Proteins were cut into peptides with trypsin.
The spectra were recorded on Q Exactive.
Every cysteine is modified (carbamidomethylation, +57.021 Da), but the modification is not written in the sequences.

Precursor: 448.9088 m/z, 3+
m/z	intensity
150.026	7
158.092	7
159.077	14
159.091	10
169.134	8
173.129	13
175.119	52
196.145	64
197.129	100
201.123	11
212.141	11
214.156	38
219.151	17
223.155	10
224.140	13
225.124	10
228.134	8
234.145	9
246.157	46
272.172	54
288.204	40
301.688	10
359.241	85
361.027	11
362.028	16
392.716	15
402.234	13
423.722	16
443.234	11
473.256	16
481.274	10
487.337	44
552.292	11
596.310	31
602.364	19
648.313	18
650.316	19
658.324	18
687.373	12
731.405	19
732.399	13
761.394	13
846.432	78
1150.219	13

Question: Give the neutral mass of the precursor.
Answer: From (m/z − 1.00728) × 3 we get 1343.705 Da.

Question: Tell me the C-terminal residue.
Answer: R = arginine.

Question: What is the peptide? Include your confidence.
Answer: QIGTVDEDKLAR - very high, 99%

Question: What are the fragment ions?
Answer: 359.24 y3, 846.43 y7, 175.12 y1, 246.16 y2, 487.34 y4, 214.16 a2, 596.31 b6-H2O, 731.41 y6, 602.36 y5, 473.26 y8++, 423.72 y7++, 159.08 GT internal, 173.13 TV-CO internal, 224.14 b2-H2O, 443.23 prec-NH3+++, 552.29 y10++, 201.12 TV internal, 225.12 b2-NH3, 301.69 y5++, 481.27 b5-H2O, 158.09 y1-NH3

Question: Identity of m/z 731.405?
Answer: The ion observed at m/z 731.405 is y6. It represents the last 6 residues (EDKLAR), charge 1+.

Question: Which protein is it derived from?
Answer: Phytase-like domain-containing protein (THAPSDRAFT_24418, B8C9Y4, Thalassiosira pseudonana), residues 658 to 669.

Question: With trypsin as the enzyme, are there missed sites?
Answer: 1: after K9.

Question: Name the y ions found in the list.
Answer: y1, y2, y3, y4, y5, y6, y7, y8 and y10.